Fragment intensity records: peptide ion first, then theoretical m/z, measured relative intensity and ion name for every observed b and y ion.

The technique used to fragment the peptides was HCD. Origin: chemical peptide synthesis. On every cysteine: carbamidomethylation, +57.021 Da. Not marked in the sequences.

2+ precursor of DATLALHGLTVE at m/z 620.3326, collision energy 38
    148.0604 | 100% = y1
    187.0713 | 40% = b2
    247.1288 | 34% = y2
    288.1190 | 37% = b3
    348.1765 | 2% = y3
    401.2031 | 11% = b4
    472.2402 | 26% = b5
    585.3243 | 10% = b6
    655.3409 | 12% = y6
    722.3832 | 16% = b7
    768.4250 | 3% = y7
    779.4046 | 26% = b8
    839.4622 | 5% = y8
    892.4887 | 14% = b9
    952.5462 | 3% = y9
    993.5364 | 8% = b10

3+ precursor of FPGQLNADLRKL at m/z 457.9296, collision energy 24
    132.1019 | 2% = y1
    245.1284 | 9% = b2
    265.1947 | 26% = y4²⁺
    358.2267 | 3% = y6²⁺
    415.2481 | 3% = y7²⁺
    416.2980 | 3% = y3
    430.2085 | 5% = b4
    471.7902 | 7% = y8²⁺
    529.3820 | 7% = y4
    535.8195 | 3% = y9²⁺
    543.2925 | 3% = b5
    564.3302 | 71% = y10²⁺
    612.8566 | 100% = y11²⁺
    620.8435 | 2% = b11²⁺
    644.4090 | 7% = y5
    657.3355 | 3% = b6
    715.4461 | 5% = y6
    829.4890 | 3% = y7
    843.3995 | 7% = b8
    942.5731 | 2% = y8

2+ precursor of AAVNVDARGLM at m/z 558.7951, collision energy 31
    143.0815 | 27% = b2
    150.0583 | 14% = y1
    242.1499 | 17% = b3
    263.1424 | 1% = y2
    356.1928 | 17% = b4
    381.2024 | 2% = y7²⁺
    427.7276 | 2% = b9²⁺
    438.2238 | 7% = y8²⁺
    455.2613 | 7% = b5
    476.2650 | 6% = y4
    487.7580 | 5% = y9²⁺
    523.2766 | 1% = y10²⁺
    547.3021 | 38% = y5
    662.3290 | 90% = y6
    761.3975 | 48% = y7
    797.4265 | 3% = b8
    854.4479 | 5% = b9
    875.4404 | 100% = y8
    967.5320 | 5% = b10
    974.5088 | 20% = y9
    1045.5459 | 2% = y10

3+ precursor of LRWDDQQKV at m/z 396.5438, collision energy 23
    118.0863 | 54% = y1
    228.6395 | 8% = b3²⁺
    246.1812 | 46% = y2
    251.6528 | 12% = y4²⁺
    270.1924 | 73% = b2
    286.1530 | 60% = b4²⁺
    343.6665 | 83% = b5²⁺
    374.2398 | 42% = y3
    407.6957 | 25% = b6²⁺
    456.2718 | 31% = b3
    459.7194 | 10% = y7²⁺
    502.2984 | 29% = y4
    537.7700 | 48% = y8²⁺
    571.2987 | 100% = b4
    617.3253 | 23% = y5
    686.3256 | 92% = b5
    814.3842 | 15% = b6
    942.4428 | 31% = b7

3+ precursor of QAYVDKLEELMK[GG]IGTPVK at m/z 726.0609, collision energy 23
    147.1128 | 37% = y1
    200.1030 | 38% = b2
    343.2340 | 40% = y3
    363.1663 | 12% = b3
    428.7662 | 14% = y7²⁺
    444.2816 | 20% = y4
    494.2864 | 17% = y8²⁺
    501.3031 | 64% = y5
    538.7666 | 9% = b9²⁺
    595.3086 | 28% = b10²⁺
    614.3872 | 64% = y6
    781.8978 | 23% = b12²⁺
    838.4398 | 33% = b13²⁺
    856.5251 | 46% = y7
    857.9741 | 39% = y14²⁺
    866.9506 | 16% = b14²⁺
    907.5082 | 41% = y15²⁺
    917.4744 | 17% = b15²⁺
    947.4833 | 11% = b8
    987.5656 | 35% = y8
    989.0399 | 100% = y16²⁺
    1015.5350 | 15% = b17²⁺
    1024.5585 | 12% = y17²⁺
    1076.5259 | 15% = b9

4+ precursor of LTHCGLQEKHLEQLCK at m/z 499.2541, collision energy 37
    147.1128 | 39% = y1
    215.1390 | 15% = b2
    285.1287 | 2% = b5²⁺
    307.1435 | 100% = y2
    352.1979 | 12% = b3
    420.2275 | 32% = y3
    464.2395 | 30% = y7²⁺
    512.2286 | 4% = b4
    528.2869 | 8% = y8²⁺
    548.2861 | 30% = y4
    569.2501 | 33% = b5
    592.8082 | 8% = y9²⁺
    593.9592 | 14% = y14³⁺
    602.7982 | 8% = b10²⁺
    627.6417 | 6% = y15³⁺
    656.8375 | 5% = y10²⁺
    677.3287 | 37% = y5
    682.3341 | 8% = b6
    713.3796 | 3% = y11²⁺
    723.8616 | 4% = b12²⁺
    741.8903 | 9% = y12²⁺
    787.8908 | 6% = b13²⁺
    790.4128 | 36% = y6
    810.3927 | 5% = b7
    821.9056 | 19% = y13²⁺
    927.4717 | 34% = y7
    1055.5667 | 5% = y8
    1067.5303 | 3% = b9
    1184.6093 | 3% = y9

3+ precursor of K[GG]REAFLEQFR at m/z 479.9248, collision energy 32
    175.1190 | 12% = y1
    300.1666 | 4% = b4²⁺
    322.1874 | 14% = y2
    346.6899 | 3% = y5²⁺
    373.7008 | 4% = b5²⁺
    430.2429 | 2% = b6²⁺
    450.2459 | 44% = y3
    528.2889 | 4% = b3
    579.2885 | 100% = y4
    598.3146 | 2% = y9²⁺
    599.3260 | 19% = b4
    692.3726 | 49% = y5
    746.3944 | 39% = b5
    839.4410 | 6% = y6
    859.4785 | 7% = b6
    988.5211 | 2% = b7
    1039.5208 | 1% = y8

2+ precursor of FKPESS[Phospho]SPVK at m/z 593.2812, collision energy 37
    147.1128 | 63% = y1
    246.1812 | 9% = y2
    276.1707 | 94% = b2
    343.2340 | 79% = y3
    430.2660 | 43% = y4
    455.6995 | 61% = y8²⁺
    519.7470 | 10% = y9²⁺
    910.3918 | 100% = y8

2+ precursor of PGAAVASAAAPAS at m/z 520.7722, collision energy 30
    106.0499 | 16% = y1
    155.0815 | 3% = b2
    177.0870 | 9% = y2
    226.1186 | 6% = b3
    274.1397 | 100% = y3
    297.1557 | 17% = b4
    345.1768 | 12% = y4
    396.2242 | 18% = b5
    467.2613 | 16% = b6
    554.2933 | 7% = b7
    625.3304 | 13% = b8
    696.3675 | 31% = b9
    767.4046 | 33% = b10
    864.4574 | 4% = b11
    935.4945 | 5% = b12